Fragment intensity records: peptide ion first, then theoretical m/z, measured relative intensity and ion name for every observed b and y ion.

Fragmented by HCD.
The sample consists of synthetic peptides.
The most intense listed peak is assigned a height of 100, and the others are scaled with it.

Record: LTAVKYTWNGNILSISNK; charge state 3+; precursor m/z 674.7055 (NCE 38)
147.113; I=45 = y1+
215.139; I=47 = b2+
261.156; I=41 = y2+
286.176; I=11 = b3+
348.188; I=96 = y3+
385.245; I=10 = b4+
461.272; I=23 = y4+
530.293; I=8 = y10++
548.304; I=100 = y5+
661.388; I=75 = y6+
676.403; I=9 = b6+
774.472; I=19 = y7+
777.451; I=16 = b7+
945.536; I=17 = y9+
963.530; I=11 = b8+
1059.579; I=9 = y10+
1134.594; I=4 = b10+
1248.637; I=6 = b11+
1346.706; I=7 = y12+

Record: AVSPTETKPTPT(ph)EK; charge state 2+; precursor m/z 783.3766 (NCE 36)
147.113; I=19 = y1+
171.113; I=95 = b2+
258.145; I=46 = b3+
456.245; I=100 = b5+
752.323; I=21 = y6+
1012.531; I=45 = b10+

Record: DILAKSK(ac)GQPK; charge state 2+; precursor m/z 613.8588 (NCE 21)
229.118; I=26 = b2+
244.166; I=59 = y2+
342.202; I=26 = b3+
413.239; I=26 = b4+
429.246; I=19 = y4+
443.261; I=23 = y8++
499.803; I=100 = y9++
541.334; I=6 = b5+
556.345; I=60 = y10++
686.383; I=49 = y6+
798.472; I=6 = b7+
814.478; I=46 = y7+
885.515; I=45 = y8+
983.552; I=53 = b9+
998.599; I=18 = y9+

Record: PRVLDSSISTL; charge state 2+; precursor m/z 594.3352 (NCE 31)
132.102; I=42 = y1+
233.150; I=61 = y2+
320.182; I=10 = y3+
378.206; I=19 = b7++
478.264; I=16 = b9++
581.341; I=34 = b5+
755.405; I=100 = b7+
868.489; I=85 = b8+
955.521; I=48 = b9+
1056.568; I=22 = b10+

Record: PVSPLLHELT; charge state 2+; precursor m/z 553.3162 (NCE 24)
120.066; I=8 = y1+
197.128; I=92 = b2+
233.150; I=7 = y2+
284.160; I=57 = b3+
362.192; I=5 = y3+
372.724; I=9 = b7++
411.740; I=4 = y7++
437.245; I=75 = b8++
455.256; I=8 = y8++
493.787; I=100 = b9++
494.297; I=39 = b5+
499.251; I=22 = y4+
504.790; I=1 = y9++
607.381; I=10 = b6+
612.335; I=6 = y5+
725.419; I=2 = y6+
744.440; I=7 = b7+
822.472; I=38 = y7+
873.483; I=7 = b8+
909.504; I=90 = y8+
986.567; I=4 = b9+
1008.572; I=9 = y9+

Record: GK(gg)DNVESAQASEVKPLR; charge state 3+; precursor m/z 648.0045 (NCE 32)
175.119; I=18 = y1+
257.179; I=5 = y4++
300.167; I=27 = b2+
385.256; I=93 = y3+
414.751; I=19 = y7++
415.194; I=20 = b3+
450.269; I=19 = y8++
513.351; I=54 = y4+
529.237; I=8 = b4+
549.817; I=27 = y10++
593.333; I=52 = y11++
612.419; I=51 = y5+
628.305; I=22 = b5+
657.854; I=100 = y12++
707.388; I=42 = y13++
741.462; I=37 = y6+
757.348; I=8 = b6+
764.410; I=31 = y14++
821.923; I=92 = y15++
828.494; I=99 = y7+
844.380; I=12 = b7+
899.531; I=100 = y8+
915.417; I=12 = b8+
1027.589; I=54 = y9+
1043.475; I=9 = b9+
1098.627; I=30 = y10+
1185.659; I=42 = y11+
1314.701; I=24 = y12+

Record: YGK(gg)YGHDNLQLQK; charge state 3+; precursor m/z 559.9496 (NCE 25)
147.113; I=15 = y1+
221.092; I=12 = b2+
275.171; I=9 = y2+
388.255; I=10 = y3+
410.690; I=9 = b6++
463.230; I=17 = b3+
468.204; I=11 = b7++
498.267; I=6 = y8++
516.314; I=6 = y4+
525.225; I=6 = b8++
526.778; I=16 = y9++
581.767; I=7 = b9++
608.309; I=42 = y10++
626.293; I=2 = b4+
629.398; I=4 = y5+
645.797; I=29 = b10++
702.339; I=16 = b11++
729.378; I=50 = y11++
743.441; I=10 = y6+
757.889; I=100 = y12++
766.368; I=12 = b12++
858.468; I=17 = y7+

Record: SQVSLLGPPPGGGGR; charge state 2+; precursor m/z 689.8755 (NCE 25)
216.098; I=15 = b2+
315.166; I=10 = b3+
347.685; I=2 = y8++
402.198; I=6 = b4+
500.258; I=2 = y6+
515.282; I=9 = b5+
582.330; I=2 = y13++
597.310; I=5 = y7+
628.366; I=14 = b6+
685.388; I=15 = b7+
694.363; I=83 = y8+
751.385; I=100 = y9+
864.469; I=38 = y10+
977.553; I=8 = y11+
1064.585; I=17 = y12+
1163.653; I=6 = y13+

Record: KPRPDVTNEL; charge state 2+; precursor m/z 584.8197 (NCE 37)
132.102; I=38 = y1+
226.155; I=6 = b2+
297.672; I=23 = b5++
347.206; I=9 = b6++
382.256; I=25 = b3+
397.730; I=26 = b7++
454.751; I=26 = b8++
519.272; I=10 = b9++
594.336; I=94 = b5+
693.404; I=48 = b6+
794.452; I=37 = b7+
908.495; I=100 = b8+
1037.537; I=40 = b9+
1040.537; I=40 = y9+

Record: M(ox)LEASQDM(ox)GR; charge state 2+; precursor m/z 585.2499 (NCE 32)
175.119; I=3 = y1+
232.140; I=6 = y2+
261.127; I=89 = b2+
355.150; I=2 = y6++
379.176; I=19 = y3+
390.169; I=58 = b3+
461.206; I=9 = b4+
494.203; I=19 = y4+
511.732; I=2 = y9++
622.261; I=17 = y5+
709.293; I=57 = y6+
780.331; I=95 = y7+
791.324; I=1 = b7+
909.373; I=100 = y8+
1022.457; I=14 = y9+

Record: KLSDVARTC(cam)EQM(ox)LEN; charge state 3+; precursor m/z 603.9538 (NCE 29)
133.061; I=100 = y1+
242.186; I=6 = b2+
262.103; I=11 = y2+
329.218; I=2 = b3+
375.187; I=4 = y3+
385.730; I=3 = b7++
444.245; I=7 = b4+
516.269; I=5 = b9++
543.314; I=3 = b5+
580.790; I=19 = b10++
644.819; I=61 = b11++
718.337; I=93 = b12++
770.452; I=2 = b7+
774.879; I=42 = b13++
839.400; I=37 = b14++
1160.573; I=3 = b10+

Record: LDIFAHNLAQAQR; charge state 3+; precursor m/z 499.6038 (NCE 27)
175.119; I=5 = y1+
229.118; I=40 = b2+
251.640; I=1 = y4++
303.178; I=4 = y2+
342.202; I=5 = b3+
374.215; I=17 = y3+
406.208; I=3 = b7++
462.751; I=3 = b8++
469.252; I=41 = y8++
502.273; I=34 = y4+
504.770; I=31 = y9++
573.310; I=26 = y5+
578.305; I=70 = y10++
634.847; I=100 = y11++
686.394; I=9 = y6+
692.360; I=87 = y12++
697.367; I=2 = b6+
800.437; I=16 = y7+
811.410; I=6 = b7+
924.494; I=2 = b8+
937.496; I=5 = y8+
995.531; I=2 = b9+
1008.533; I=4 = y9+